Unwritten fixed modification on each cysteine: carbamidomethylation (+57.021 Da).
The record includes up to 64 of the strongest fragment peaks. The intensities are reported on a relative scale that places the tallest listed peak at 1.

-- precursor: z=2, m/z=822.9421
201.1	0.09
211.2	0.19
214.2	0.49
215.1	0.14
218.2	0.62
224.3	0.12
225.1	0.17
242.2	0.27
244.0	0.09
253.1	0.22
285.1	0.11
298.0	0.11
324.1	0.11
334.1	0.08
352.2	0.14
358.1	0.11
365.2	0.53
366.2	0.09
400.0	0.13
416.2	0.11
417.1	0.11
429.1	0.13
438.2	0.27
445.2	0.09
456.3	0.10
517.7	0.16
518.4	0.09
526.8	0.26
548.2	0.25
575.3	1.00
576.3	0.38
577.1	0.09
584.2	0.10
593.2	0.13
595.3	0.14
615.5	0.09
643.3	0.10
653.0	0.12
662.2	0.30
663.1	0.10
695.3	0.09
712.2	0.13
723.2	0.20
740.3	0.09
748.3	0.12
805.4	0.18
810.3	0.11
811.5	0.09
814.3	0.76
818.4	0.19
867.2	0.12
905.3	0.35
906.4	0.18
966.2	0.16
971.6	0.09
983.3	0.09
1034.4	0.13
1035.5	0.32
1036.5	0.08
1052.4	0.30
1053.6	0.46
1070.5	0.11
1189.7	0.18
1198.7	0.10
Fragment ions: 575.3: y5, 814.3: precursor-H2O++, 218.2: y2, 365.2: y3, 214.2: a2, 576.3: y5 isotope, 905.3: y9, 1052.4: y10, 662.2: y6, 242.2: b2, 438.2: b4-H2O, 818.4: y8, 906.4: y9 isotope, 1189.7: y11, 225.1: b2-NH3, 595.3: y11++, 593.2: b5, 653.0: y12++, 224.3: b2-H2O, 324.1: b3-NH3, 1070.5: b10, 810.3: b7-NH3, 663.1: y6 isotope, 456.3: b4, 983.3: b9, 201.1: y2-NH3, 366.2: y3 isotope, 740.3: b6
Hits:
* QIVDHFSGVSPLFAK [confident]
Calculated monoisotopic mass: 1643.8671 Da
Mass error: +1.5 ppm
Explained intensity: 59%
Cleavages seen: 10 of 14
From protein: Rqc2 homolog RqcH (rqcH, O34693)
Taxon: Bacillus subtilis

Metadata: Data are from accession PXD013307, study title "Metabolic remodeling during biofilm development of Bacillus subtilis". The sample was taken from Bacillus subtilis subsp. subtilis NCIB 3610 = ATCC 6051 = DSM 10. Experimental condition: strain: NCIB 3610; material: pellicle biofilm cells; time: 28 h. The sample was digested using trypsin. The spectra were recorded with HCD fragmentation. Fragment masses are of low resolution, good to about 0.5 m/z.